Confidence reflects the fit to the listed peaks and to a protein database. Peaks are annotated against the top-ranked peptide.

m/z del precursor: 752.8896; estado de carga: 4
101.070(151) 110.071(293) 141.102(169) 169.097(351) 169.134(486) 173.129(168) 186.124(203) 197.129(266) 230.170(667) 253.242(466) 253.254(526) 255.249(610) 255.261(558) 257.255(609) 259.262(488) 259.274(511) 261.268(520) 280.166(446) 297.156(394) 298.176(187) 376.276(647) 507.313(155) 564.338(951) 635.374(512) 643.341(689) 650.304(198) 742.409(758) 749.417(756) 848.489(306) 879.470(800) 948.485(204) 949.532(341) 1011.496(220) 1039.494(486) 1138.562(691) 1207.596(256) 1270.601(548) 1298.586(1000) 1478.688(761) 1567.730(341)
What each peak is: y1 +K(tmt) = 376.28 | y2 +M = 507.31 | y3 +G = 564.34 | y4 +A = 635.37 | y5 +N = 749.42 | y6 +V = 848.49 | y7 +T = 949.53 | b3 +(tmt)-FEH = 643.34 | b4 +V = 742.41 | b5 +H = 879.47 | b6 +C(cam) = 1039.49 | b7 +V = 1138.56 | b8 +C(cam) = 1298.59 | b11 +PTA = 1567.73 | b10-H2O = 1478.69 | a6 = 1011.50 | a8 = 1270.60 | internal-AP-CO = 141.10 | internal-AP = 169.10 | internal-PV-CO = 169.13 | internal-PV = 197.13 | internal-PVT-H2O = 280.17 | internal-PAQ = 297.16 | internal-PVT = 298.18 | Imm-Q = 101.07 | Imm-H = 110.07 | whole tag = 230.17
Peptide call: (tmt)-FEHVHC(cam)VC(cam)PTAPAQPVTVNAGMK(tmt) 99%
Modified residues: a TMT 6/10/11-plex tag on the N-terminus, carbamidomethylation on C6, carbamidomethylation on C8 and a TMT 6/10/11-plex tag on K23; Calculated monoisotopic mass: 3007.5236 Da; Mass error: +1.9 ppm; Intensity explained: 72%; Cleavages seen: 14 of 22; Organism: Mytilus galloprovincialis

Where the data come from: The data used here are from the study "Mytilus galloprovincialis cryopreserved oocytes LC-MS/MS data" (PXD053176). Biological source: Mytilus galloprovincialis. The sample: material: oocytes; multiplexed conditions: seawater control, DMSO 1.5 M, ethylene glycol 1.5 M, each cryoprotectant with flash freezing or monitored slow freezing; fraction: 6. Protease: trypsin. The peptides were measured on LTQ Orbitrap Elite.